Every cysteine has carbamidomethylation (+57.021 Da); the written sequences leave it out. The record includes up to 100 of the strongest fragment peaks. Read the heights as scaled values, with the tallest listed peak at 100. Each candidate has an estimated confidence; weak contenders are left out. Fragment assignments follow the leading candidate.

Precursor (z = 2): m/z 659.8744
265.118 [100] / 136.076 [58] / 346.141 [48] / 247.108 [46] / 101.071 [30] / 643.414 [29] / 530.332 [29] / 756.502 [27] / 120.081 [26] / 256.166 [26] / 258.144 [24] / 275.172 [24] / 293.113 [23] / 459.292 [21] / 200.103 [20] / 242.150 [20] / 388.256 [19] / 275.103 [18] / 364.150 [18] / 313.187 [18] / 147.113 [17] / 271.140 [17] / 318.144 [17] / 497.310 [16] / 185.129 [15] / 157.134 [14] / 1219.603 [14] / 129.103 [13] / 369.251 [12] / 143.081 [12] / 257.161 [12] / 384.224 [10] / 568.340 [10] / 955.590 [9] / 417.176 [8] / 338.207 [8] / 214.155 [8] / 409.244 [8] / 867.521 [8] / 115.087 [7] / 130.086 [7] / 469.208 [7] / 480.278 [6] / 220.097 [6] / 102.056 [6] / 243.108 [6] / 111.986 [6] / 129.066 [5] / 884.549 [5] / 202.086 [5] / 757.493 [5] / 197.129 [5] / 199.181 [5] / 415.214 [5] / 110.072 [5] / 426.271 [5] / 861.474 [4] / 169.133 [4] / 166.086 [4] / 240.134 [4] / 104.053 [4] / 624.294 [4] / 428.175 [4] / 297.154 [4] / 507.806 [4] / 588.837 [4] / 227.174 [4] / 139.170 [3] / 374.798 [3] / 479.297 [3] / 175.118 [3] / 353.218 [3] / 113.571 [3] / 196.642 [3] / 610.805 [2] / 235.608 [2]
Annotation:
ion	m/z
imm(Q)	101.071
a1	102.056
AA-CO internal	115.087
y1-H2O	129.103
y1-NH3	130.086
imm(Y)	136.076
AA internal	143.081
y1	147.113
LA-CO internal	157.134
LA internal	185.129
IL-CO internal	199.181
AQ internal	200.103
QI-CO internal	214.155
IL internal	227.174
QI internal	242.150
LAA internal	256.166
y2-H2O	257.161
y2-NH3	258.144
a2	265.118
AAQ internal	271.140
b2-H2O	275.103
y2	275.172
b2	293.113
AQI internal	313.187
b3-H2O	346.141
b3	364.150
ILAA internal	369.251
AAQI internal	384.224
y3	388.256
b4-H2O	417.176
AQIL internal	426.271
y4	459.292
y5	530.332
y6	643.414
y7	756.502
y8-NH3	867.521
y8	884.549
y9	955.590
Call: EYAAQILAALQK
Confidence: confident, 99%
Modifications: none
Elemental formula: C60H99N15O18
Precursor error: +3.8 ppm
Share of listed intensity explained: 73%
From protein: Flagellar MS-ring protein (fliF, S6A4N4)
Position in protein: 251-262
Precursor neutral mass: 1317.734 Da
Stretches of unproven order: E1-Y2

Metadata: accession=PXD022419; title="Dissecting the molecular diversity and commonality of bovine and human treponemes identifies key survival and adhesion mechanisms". Sample conditions: organism: Treponema pedis; material: cell pellet. Digestion enzyme: trypsin. Mass spectrometer: Q Exactive.